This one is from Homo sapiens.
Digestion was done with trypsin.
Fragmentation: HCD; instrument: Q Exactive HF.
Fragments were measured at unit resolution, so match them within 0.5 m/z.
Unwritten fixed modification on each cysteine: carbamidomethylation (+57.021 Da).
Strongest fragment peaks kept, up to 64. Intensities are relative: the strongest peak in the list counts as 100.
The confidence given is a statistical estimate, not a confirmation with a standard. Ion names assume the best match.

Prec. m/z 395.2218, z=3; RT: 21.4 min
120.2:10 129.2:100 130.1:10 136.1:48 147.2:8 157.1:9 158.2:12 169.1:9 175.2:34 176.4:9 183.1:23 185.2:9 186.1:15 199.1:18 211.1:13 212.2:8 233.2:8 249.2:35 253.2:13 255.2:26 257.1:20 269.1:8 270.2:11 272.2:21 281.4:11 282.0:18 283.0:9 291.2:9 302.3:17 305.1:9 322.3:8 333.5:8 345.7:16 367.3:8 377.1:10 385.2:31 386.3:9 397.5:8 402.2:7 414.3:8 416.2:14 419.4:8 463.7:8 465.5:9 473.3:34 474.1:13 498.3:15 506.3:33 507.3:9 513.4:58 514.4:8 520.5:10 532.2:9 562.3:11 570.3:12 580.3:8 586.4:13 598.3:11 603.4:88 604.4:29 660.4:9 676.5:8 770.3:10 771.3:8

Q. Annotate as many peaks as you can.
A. y1 (175.2); y2 (272.2); y4 (473.3); y5 (586.4); y7 (770.3); y9 2+ (520.5); b4 (414.3); b6 (598.3); y1-H2O (157.1); y2-NH3 (255.2); y4 13C (474.1)

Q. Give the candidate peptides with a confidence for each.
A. GSIRPSISNPR (confidence 0.99)

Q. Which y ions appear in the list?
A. y1, y2, y4, y5, y7 and y9.

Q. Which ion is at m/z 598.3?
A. The peak at m/z 598.3 is assigned to b6, which represents the first 6 residues (GSIRPS), charge 1+.

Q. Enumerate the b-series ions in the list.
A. b4 and b6.

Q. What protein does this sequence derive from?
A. Golgin subfamily A member 1 (GOLGA1, Q92805), residues 753 to 763.